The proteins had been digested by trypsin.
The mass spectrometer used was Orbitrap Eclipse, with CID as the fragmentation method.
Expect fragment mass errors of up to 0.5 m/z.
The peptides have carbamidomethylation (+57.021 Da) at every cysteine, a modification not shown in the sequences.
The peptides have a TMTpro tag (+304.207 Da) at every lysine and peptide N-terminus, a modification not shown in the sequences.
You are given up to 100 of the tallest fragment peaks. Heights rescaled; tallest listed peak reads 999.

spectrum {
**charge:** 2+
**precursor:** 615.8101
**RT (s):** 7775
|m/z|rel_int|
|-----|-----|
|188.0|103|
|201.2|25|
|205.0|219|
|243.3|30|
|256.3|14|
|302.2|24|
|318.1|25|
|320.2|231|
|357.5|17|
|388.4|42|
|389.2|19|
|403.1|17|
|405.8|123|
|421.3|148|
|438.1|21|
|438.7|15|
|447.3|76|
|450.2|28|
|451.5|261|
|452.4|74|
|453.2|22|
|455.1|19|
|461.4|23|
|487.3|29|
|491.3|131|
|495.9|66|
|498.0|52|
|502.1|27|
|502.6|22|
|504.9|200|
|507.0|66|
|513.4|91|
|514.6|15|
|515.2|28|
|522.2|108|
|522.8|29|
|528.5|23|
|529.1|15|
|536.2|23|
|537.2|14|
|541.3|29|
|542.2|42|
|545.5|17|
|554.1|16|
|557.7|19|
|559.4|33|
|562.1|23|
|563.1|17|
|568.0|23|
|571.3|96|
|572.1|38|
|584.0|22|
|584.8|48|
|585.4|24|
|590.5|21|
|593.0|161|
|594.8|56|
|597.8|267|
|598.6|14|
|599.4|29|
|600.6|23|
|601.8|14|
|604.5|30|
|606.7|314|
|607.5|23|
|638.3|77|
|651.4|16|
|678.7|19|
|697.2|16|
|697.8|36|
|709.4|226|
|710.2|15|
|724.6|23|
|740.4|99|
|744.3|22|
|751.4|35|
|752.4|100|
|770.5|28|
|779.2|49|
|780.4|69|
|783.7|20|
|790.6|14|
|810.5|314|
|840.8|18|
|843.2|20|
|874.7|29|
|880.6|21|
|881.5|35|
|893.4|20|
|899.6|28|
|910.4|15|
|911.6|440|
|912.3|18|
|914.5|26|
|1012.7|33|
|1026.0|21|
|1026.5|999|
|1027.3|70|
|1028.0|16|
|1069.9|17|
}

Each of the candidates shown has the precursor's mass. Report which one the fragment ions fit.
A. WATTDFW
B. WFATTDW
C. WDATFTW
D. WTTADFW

The answer is B, WFATTDW. The b and y ion matches total 6 for A, 12 for B, 7 for C and 4 for D.

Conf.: high
Peaks accounted for: y1 at 205.0 | y2 at 320.2 | y3 at 421.3 | y4 at 522.2 | y5 at 593.0 | y6 at 740.4 | b1 at 491.3 | b2 at 638.3 | b3 at 709.4 | b4 at 810.5 | b5 at 911.6 | b6 at 1026.5 | prec-18^2 at 606.7